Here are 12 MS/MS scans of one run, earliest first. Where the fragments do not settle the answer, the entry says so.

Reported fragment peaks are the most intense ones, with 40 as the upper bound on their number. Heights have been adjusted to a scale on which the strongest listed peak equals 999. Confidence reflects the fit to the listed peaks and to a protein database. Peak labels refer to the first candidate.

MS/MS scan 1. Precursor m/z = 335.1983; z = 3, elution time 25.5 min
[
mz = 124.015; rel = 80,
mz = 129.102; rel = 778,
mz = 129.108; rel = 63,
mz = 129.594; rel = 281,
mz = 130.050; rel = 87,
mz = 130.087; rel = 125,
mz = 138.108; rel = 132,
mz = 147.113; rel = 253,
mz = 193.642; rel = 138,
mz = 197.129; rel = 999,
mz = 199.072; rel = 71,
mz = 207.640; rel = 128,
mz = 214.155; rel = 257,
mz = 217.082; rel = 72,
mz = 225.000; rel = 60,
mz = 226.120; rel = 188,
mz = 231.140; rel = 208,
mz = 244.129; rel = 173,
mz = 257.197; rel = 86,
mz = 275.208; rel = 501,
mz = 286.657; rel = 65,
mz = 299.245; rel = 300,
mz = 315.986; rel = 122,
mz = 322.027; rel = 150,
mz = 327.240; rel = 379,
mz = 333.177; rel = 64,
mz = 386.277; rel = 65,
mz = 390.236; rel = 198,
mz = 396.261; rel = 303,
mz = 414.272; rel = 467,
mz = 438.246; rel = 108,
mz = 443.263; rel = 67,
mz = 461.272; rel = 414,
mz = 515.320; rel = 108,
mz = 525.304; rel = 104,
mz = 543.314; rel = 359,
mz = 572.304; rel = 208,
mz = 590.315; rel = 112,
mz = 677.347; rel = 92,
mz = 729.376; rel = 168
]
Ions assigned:
| m/z | ion |
|---|---|
| 147.113 | y1 +K |
| 275.208 | y2 +K |
| 138.108 | y2^2 |
| 390.236 | y3 +D |
| 461.272 | y4 +A |
| 231.140 | y4^2 |
| 590.315 | y5 +E |
| 677.347 | y6 +S |
| 214.155 | b2 +GK[+28.0313] |
| 327.240 | b3 +I |
| 414.272 | b4 +S |
| 207.640 | b4^2 |
| 543.314 | b5 +E |
| 729.376 | b7 +AD |
| 129.102 | y1-18 |
| 130.087 | y1-17 |
| 257.197 | y2-18 |
| 129.594 | y2-17^2 |
| 443.263 | y4-18 |
| 572.304 | y5-18 |
| 286.657 | y5-18^2 |
| 197.129 | b2-17 |
| 396.261 | b4-18 |
| 525.304 | b5-18 |
| 299.245 | a3 |
| 386.277 | a4 |
| 515.320 | a5 |
| 199.072 | internal-SE-18 |
| 217.082 | internal-SE |
| 244.129 | internal-DK |
Possible peptides:
- GK[+28.0313]ISEADKK (90%)
Modified residues: dimethylation on K2
Formula: C43H78N12O15

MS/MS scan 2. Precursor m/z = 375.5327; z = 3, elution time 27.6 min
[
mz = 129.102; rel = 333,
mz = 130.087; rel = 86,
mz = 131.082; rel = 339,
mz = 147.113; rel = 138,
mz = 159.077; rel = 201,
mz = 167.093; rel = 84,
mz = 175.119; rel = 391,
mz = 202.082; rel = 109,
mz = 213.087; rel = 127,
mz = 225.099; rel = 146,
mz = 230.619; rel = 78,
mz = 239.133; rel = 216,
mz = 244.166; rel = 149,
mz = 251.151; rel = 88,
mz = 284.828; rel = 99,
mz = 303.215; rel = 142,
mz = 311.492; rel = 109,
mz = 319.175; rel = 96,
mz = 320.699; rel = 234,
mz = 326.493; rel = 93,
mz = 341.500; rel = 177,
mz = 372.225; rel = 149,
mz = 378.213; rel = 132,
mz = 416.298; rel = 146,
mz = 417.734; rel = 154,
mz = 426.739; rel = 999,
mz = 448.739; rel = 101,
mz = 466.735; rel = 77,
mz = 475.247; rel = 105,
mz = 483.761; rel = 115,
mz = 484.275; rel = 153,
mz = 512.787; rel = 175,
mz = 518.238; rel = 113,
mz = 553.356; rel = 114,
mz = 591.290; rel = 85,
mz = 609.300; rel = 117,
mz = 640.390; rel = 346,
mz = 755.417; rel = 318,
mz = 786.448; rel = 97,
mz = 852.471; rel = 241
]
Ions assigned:
| m/z | ion |
|---|---|
| 147.113 | y1 +K |
| 372.225 | y4 +PAG |
| 755.417 | y8 |
| 378.213 | y8^2 |
| 852.471 | y9 +P |
| 426.739 | y9^2 |
| 483.761 | y11^2 +GG |
| 130.087 | y1-17 |
| 417.734 | y9-18^2 |
| 475.247 | y11-17^2 |
| 129.102 | a2 |
Possible peptides:
- VGGGPSPAQPAGK as its M+2 isotope (30%)
- something unlisted (70%)

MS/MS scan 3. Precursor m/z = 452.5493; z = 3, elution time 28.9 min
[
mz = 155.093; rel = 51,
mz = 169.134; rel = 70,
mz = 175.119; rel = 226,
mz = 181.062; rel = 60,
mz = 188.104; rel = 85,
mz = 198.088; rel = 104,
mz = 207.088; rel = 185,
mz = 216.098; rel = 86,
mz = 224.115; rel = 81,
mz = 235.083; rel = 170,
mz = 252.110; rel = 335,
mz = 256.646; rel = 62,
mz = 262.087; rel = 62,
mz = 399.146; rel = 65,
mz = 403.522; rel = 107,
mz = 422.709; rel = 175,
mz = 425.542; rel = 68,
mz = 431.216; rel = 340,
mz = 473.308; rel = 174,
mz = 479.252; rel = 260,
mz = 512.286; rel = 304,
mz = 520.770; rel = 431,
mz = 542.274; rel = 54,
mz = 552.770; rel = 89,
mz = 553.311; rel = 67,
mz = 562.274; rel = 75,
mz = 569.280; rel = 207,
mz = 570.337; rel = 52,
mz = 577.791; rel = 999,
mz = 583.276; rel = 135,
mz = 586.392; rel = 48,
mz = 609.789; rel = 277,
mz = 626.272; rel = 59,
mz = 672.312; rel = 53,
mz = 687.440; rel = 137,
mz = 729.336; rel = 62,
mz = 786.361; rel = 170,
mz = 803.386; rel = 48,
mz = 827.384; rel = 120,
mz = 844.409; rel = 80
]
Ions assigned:
| m/z | ion |
|---|---|
| 175.119 | y1 +R |
| 803.386 | y7 |
| 552.770 | y9^2 +M[+57.0215]L |
| 609.789 | y10^2 +N |
| 252.110 | b2 +HN |
| 512.286 | y4-17 |
| 256.646 | y4-17^2 |
| 672.312 | y5-17 |
| 729.336 | y6-17 |
| 786.361 | y7-17 |
| 235.083 | b2-17 |
| 224.115 | a2 |
Possible peptides:
- HNM[+57.0215]LGGC[+57.0215]PKER (35%)
- something unlisted (65%)

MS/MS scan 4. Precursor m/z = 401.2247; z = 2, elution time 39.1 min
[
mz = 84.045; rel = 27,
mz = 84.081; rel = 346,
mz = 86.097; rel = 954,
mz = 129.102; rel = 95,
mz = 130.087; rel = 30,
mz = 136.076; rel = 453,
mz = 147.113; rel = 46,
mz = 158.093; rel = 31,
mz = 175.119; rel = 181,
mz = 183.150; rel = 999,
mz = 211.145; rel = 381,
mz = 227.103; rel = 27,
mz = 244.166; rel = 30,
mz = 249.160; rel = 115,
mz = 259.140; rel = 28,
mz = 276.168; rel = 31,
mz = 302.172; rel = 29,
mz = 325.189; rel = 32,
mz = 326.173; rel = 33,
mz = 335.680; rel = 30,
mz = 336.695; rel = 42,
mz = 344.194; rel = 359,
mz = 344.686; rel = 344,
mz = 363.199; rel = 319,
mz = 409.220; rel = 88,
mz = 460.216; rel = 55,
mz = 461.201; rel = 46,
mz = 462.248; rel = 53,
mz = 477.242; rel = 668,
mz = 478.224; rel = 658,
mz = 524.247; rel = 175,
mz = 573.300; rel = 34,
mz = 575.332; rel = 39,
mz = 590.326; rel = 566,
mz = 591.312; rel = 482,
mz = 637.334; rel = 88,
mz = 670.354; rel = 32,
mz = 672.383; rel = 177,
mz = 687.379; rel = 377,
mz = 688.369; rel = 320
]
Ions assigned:
| m/z | ion |
|---|---|
| 175.119 | y1 +R |
| 276.168 | y2 +T |
| 363.199 | y3 +S |
| 478.224 | y4 +N[+0.9840] |
| 591.312 | y5 +I |
| 688.369 | y6 +P |
| 344.686 | y6^2 |
| 211.145 | b2 +LP |
| 158.093 | y1-17 |
| 259.140 | y2-17 |
| 460.216 | y4-18 |
| 461.201 | y4-17 |
| 573.300 | y5-18 |
| 670.354 | y6-18 |
| 335.680 | y6-18^2 |
| 183.150 | a2 |
| 326.173 | internal-PIN[+0.9840] |
| 86.097 | imm. L/I |
Possible peptides:
- LPIN[+0.9840]STR (95%)
Modified residues: deamidation on N4
Formula: C34H60N10O12

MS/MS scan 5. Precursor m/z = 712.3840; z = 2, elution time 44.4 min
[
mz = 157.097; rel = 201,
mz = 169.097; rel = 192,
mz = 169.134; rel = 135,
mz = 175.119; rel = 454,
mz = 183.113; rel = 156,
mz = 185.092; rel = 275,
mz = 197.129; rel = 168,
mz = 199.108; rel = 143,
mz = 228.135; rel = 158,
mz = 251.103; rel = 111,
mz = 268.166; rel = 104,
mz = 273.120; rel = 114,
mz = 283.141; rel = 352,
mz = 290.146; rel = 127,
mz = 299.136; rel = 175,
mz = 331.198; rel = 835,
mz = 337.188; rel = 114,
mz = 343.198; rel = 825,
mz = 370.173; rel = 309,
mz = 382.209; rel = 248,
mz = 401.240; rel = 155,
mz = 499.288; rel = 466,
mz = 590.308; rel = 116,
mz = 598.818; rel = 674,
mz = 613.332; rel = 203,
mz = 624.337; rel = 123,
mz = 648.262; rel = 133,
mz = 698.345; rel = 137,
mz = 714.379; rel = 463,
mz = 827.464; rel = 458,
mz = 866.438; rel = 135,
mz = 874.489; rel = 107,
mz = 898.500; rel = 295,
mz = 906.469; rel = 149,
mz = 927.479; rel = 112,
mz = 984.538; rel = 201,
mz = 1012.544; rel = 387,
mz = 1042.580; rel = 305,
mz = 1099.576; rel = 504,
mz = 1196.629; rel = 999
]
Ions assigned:
| m/z | ion |
|---|---|
| 331.198 | y3 +PSK |
| 499.288 | y5 +PA |
| 613.332 | y6 +N |
| 714.379 | y7 +T |
| 827.464 | y8 +L |
| 898.500 | y9 +A |
| 1012.544 | y10 +N |
| 1099.576 | y11 +S |
| 1196.629 | y12 +P |
| 598.818 | y12^2 |
| 228.135 | b3 +GAV |
| 590.308 | y12-17^2 |
| 157.097 | internal-PS-28 |
| 169.097 | internal-PA |
| 169.134 | internal-VP-28 |
| 185.092 | internal-PS |
| 197.129 | internal-VP |
| 268.166 | internal-AVP |
| 273.120 | internal-SNA |
| 283.141 | internal-NPA |
| 299.136 | internal-PSN |
| 370.173 | internal-PSNA |
Possible peptides:
- GAVPSNALTNPAPSK (99%)
Modified residues: none
Formula: C61H102N18O21
Peptide ends: one end was not made by the enzyme

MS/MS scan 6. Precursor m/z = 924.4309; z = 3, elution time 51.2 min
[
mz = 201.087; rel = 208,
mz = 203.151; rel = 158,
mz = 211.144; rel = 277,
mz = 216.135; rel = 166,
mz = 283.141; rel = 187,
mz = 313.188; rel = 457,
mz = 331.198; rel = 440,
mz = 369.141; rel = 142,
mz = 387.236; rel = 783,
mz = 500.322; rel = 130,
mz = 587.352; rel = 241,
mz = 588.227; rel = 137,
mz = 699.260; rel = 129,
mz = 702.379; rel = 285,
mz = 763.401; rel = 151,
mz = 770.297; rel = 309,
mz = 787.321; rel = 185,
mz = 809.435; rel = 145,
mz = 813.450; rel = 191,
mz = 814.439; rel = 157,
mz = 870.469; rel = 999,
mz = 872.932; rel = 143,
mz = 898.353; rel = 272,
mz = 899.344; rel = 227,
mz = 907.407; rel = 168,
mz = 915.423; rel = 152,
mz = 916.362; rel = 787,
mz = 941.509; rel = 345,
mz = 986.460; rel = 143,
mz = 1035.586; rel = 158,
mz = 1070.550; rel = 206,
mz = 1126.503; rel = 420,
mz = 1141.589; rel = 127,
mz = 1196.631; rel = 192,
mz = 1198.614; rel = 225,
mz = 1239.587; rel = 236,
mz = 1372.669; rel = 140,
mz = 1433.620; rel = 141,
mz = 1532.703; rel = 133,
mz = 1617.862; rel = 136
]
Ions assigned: -
Possible peptides: unknown

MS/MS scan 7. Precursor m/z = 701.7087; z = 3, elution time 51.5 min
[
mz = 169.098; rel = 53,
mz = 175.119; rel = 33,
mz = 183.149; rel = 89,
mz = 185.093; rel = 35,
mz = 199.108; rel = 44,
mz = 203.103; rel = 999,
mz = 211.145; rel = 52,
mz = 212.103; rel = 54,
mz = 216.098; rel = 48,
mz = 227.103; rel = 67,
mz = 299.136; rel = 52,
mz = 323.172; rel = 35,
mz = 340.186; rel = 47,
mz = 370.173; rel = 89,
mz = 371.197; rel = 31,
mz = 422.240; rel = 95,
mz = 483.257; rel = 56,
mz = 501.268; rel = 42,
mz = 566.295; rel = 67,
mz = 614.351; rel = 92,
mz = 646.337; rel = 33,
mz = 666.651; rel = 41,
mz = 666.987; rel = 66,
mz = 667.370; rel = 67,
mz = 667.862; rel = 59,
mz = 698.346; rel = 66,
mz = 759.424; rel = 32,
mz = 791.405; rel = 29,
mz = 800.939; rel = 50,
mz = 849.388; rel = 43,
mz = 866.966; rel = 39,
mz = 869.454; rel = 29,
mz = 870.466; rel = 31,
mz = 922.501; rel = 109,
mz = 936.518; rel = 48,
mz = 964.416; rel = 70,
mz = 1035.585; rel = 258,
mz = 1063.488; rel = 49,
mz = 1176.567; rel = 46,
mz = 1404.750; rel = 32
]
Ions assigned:
| m/z | ion |
|---|---|
| 203.103 | y2 +PS |
| 371.197 | y4 +PA |
| 211.145 | b2 +LP |
| 614.351 | b6 |
| 936.518 | b10 |
| 1035.585 | b11 +V |
| 1404.750 | b15 |
| 759.424 | b16^2 +L |
| 866.966 | b18^2 +TN |
| 185.093 | y2-18 |
| 800.939 | b17-18^2 |
| 183.149 | a2 |
| 169.098 | internal-PA |
| 199.108 | internal-PT |
| 212.103 | internal-NP |
| 216.098 | internal-TN |
| 299.136 | internal-PSN |
| 323.172 | internal-PPGA |
| 370.173 | internal-PSNA |
| 422.240 | internal-PPGAV |
| 483.257 | internal-PSNAL |
| 501.268 | internal-PTSSK |
Possible peptides:
- LPTSSKPPGAVPSNALTNPAPS (90%)
Modified residues: none
Formula: C92H151N25O31
Peptide ends: one end was not made by the enzyme

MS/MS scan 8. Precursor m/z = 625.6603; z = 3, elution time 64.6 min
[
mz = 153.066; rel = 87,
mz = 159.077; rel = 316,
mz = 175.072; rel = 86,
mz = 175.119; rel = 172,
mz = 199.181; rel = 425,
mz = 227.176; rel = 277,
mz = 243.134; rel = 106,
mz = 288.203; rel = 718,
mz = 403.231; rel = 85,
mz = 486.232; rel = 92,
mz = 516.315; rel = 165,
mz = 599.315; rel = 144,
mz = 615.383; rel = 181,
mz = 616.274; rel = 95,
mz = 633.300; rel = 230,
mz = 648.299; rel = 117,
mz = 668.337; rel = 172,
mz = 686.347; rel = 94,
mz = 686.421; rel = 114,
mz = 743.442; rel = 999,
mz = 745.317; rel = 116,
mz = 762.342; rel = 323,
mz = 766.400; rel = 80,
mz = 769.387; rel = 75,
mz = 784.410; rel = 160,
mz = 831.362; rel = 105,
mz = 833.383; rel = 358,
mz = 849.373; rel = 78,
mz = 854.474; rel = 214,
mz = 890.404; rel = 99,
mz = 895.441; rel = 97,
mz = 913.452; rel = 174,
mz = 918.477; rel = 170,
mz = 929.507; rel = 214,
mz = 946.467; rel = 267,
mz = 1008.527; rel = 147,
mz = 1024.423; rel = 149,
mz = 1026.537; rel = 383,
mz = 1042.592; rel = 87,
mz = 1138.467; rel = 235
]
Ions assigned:
| m/z | ion |
|---|---|
| 175.119 | y1 +R |
| 288.203 | y2 +I |
| 403.231 | y3 +D |
| 516.315 | y4 +L |
| 615.383 | y5 +V |
| 686.421 | y6 +A |
| 743.442 | y7 +G |
| 929.507 | y8 +E[+57.0215] |
| 1042.592 | y9 +L |
| 486.232 | b4 |
| 599.315 | b5 +I |
| 686.347 | b6 +S |
| 833.383 | b7 +M[+15.9949] |
| 946.467 | b8 +L |
| 668.337 | b6-18 |
| 769.387 | b7-64 |
| 918.477 | a8 |
| 243.134 | internal-EI |
Possible peptides:
- ERAEISM[+15.9949]LE[+57.0215]GAVLDIR (75%)
- something unlisted (25%)

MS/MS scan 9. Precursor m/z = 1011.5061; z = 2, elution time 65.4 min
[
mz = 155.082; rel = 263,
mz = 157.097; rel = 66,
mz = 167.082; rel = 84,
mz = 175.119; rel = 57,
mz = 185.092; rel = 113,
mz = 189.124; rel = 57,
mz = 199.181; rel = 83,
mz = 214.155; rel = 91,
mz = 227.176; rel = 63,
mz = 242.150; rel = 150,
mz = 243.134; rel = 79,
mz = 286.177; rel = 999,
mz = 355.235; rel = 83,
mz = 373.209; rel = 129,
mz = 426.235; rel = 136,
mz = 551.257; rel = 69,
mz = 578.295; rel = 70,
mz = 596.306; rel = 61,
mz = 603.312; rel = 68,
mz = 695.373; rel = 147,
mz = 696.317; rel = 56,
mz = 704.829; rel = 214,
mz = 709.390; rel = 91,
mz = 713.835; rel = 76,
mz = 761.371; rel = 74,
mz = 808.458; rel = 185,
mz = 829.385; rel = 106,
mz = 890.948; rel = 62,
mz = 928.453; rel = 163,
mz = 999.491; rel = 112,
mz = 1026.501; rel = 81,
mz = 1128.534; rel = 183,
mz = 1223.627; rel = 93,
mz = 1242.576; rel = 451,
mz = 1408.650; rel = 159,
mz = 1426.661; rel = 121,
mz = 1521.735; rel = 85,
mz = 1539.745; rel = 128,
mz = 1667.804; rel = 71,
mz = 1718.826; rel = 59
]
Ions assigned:
| m/z | ion |
|---|---|
| 189.124 | y2 +GL |
| 286.177 | y3 +P |
| 373.209 | y4 +S |
| 709.390 | b8 |
| 808.458 | b9 +V |
| 1223.627 | b14-18 |
| 1718.826 | b19-18 |
Possible peptides:
- LPGPTGSVVSTGTSFSSSSPGL (60%)
- something unlisted (40%)

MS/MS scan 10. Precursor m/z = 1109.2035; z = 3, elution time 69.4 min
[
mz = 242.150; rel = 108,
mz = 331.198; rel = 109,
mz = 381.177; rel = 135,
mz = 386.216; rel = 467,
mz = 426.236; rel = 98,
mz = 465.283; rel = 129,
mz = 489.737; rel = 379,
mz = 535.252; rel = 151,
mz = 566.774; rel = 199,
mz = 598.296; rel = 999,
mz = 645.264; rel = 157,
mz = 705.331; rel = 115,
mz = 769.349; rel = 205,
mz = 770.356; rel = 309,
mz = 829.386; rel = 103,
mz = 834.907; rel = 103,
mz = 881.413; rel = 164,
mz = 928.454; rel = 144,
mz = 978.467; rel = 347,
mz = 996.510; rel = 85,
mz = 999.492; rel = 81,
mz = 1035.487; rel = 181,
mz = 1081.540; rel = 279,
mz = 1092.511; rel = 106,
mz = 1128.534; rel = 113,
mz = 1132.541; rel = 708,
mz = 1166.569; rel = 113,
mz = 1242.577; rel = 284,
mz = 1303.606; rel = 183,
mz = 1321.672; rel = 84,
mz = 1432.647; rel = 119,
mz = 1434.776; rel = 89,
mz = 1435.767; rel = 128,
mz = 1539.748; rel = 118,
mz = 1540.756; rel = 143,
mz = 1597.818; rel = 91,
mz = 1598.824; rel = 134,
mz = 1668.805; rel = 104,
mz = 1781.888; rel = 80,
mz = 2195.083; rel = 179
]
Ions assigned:
| m/z | ion |
|---|---|
| 386.216 | y4 |
| 598.296 | y6 +PD |
| 881.413 | y9 +PAD |
| 978.467 | y10 +P |
| 489.737 | y10^2 |
| 1035.487 | y11 +G |
| 1132.541 | y12 +P |
| 566.774 | y12^2 |
| 1303.606 | y14 +GN |
| 1432.647 | y15 +E |
| 829.386 | b8 |
| 928.454 | b9 +V |
| 999.492 | b10 +A |
| 1128.534 | b11 +E |
| 1242.577 | b12 +N |
| 1539.748 | b15 +PSI |
| 242.150 | internal-IQ |
| 381.177 | internal-PPAD |
| 426.236 | internal-PSIQ |
| 535.252 | internal-PGPPAD |
| 1540.756 | b15 isotope |
Possible peptides:
- SEGTFGIHVAENPSIQLLEGNPGPPADPDGGPR (90%)
Modified residues: none
Formula: C144H221N41O50

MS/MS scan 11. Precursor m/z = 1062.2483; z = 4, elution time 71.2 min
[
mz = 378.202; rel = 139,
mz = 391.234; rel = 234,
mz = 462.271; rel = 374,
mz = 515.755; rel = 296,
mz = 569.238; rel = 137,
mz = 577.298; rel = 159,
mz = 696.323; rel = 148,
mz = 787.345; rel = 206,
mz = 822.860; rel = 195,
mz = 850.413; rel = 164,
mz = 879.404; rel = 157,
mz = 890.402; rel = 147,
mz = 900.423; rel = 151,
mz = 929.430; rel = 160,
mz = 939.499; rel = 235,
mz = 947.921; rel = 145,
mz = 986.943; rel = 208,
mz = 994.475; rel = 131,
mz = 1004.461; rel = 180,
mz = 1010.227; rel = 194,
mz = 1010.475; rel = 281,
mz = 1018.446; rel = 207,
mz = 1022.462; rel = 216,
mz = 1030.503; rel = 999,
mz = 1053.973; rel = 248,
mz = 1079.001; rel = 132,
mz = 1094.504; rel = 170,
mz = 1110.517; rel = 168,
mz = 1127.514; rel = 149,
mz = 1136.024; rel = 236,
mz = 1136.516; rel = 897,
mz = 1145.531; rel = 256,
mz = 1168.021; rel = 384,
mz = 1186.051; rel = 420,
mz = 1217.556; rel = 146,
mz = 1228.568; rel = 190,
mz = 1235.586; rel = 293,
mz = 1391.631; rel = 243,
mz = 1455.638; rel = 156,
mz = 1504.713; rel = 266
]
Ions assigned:
| m/z | ion |
|---|---|
| 378.202 | b3 +TYL |
| 900.423 | b8 |
| 1235.586 | b11 +THP |
| 822.860 | b14^2 +DFM[+15.9949] |
| 879.404 | b15^2 +L |
| 1018.446 | b17^2 +YD |
| 1053.973 | b18^2 +A |
| 1110.517 | b19^2 +L |
| 1168.021 | b20^2 +D |
| 1217.556 | b21^2 +V |
Possible peptides:
- TYLNGDHVTHPDFM[+15.9949]LYDALDVVLYMDPMC[+57.0215]LDAFPKL (80%)
- something unlisted (20%)

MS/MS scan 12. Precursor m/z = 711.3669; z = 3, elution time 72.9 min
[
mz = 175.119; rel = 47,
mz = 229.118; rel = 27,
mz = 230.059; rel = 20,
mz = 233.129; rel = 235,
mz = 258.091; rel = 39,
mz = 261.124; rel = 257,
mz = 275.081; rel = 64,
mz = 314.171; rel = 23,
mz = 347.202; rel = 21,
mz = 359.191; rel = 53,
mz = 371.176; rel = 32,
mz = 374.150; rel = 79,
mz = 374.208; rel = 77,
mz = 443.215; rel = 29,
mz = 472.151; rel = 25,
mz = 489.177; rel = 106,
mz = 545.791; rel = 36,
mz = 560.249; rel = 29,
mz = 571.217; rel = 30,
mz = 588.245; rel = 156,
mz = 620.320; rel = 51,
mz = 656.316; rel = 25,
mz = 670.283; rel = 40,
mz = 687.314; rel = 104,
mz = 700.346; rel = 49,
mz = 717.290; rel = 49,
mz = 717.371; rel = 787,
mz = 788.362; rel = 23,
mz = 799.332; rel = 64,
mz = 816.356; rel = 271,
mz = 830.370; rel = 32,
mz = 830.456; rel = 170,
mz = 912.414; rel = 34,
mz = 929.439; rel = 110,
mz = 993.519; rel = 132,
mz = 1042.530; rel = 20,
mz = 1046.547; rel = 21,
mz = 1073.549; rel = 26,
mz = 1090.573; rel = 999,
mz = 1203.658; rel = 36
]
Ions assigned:
| m/z | ion |
|---|---|
| 175.119 | y1 +R |
| 347.202 | y3 +TA |
| 620.320 | y5 +C[+57.0215]L |
| 717.371 | y6 +P |
| 359.191 | y6^2 |
| 830.456 | y7 +L |
| 993.519 | y8 +Y |
| 1090.573 | y9 +P |
| 545.791 | y9^2 |
| 1203.658 | y10 +L |
| 275.081 | b2 +C[+57.0215]N |
| 374.150 | b3 +V |
| 489.177 | b4 +D |
| 588.245 | b5 +V |
| 687.314 | b6 +V |
| 816.356 | b7 +E |
| 929.439 | b8 +I |
| 1042.530 | b9 +L |
| 700.346 | y6-17 |
| 1073.549 | y9-17 |
| 472.151 | b4-17 |
| 571.217 | b5-17 |
| 670.283 | b6-17 |
| 799.332 | b7-17 |
| 912.414 | b8-17 |
| 560.249 | a5 |
| 788.362 | a7 |
| 229.118 | internal-VE |
| 233.129 | internal-PY-28 |
| 258.091 | internal-PC[+57.0215] |
| 261.124 | internal-PY |
| 314.171 | internal-VDV |
| 371.176 | internal-LPC[+57.0215] |
| 374.208 | internal-LPY |
| 443.215 | internal-DVVE |
Possible peptides:
- C[+57.0215]NVDVVEILPYLPC[+57.0215]LTAR (99%)
Modified residues: carbamidomethylation on C1 and carbamidomethylation on C14
Formula: C94H154N24O28S2
Peptide ends: one end was not made by the enzyme

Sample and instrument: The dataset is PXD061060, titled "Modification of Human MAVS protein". The biological source of the sample is Homo sapiens. HEK293 cells transfected with MAVS plasmid 24 h; MAVS immunoprecipitated, SDS-PAGE band excised, DTT/iodoacetamide, trypsin in-gel digestion; C18 nanoLC 85-min gradient, Ultimate 3000 coupled to Orbitrap Exploris 480. Sample conditions: strain: HEK293; material: immunoprecipitated MAVS protein gel band; genotype: MAVS overexpression (plasmid transfection); time: 24 h after transfection; extract: MAVS immunoprecipitation, in-gel trypsin digest. The protease here was trypsin. The instrument was Orbitrap Exploris 480, and the fragmentation method was HCD.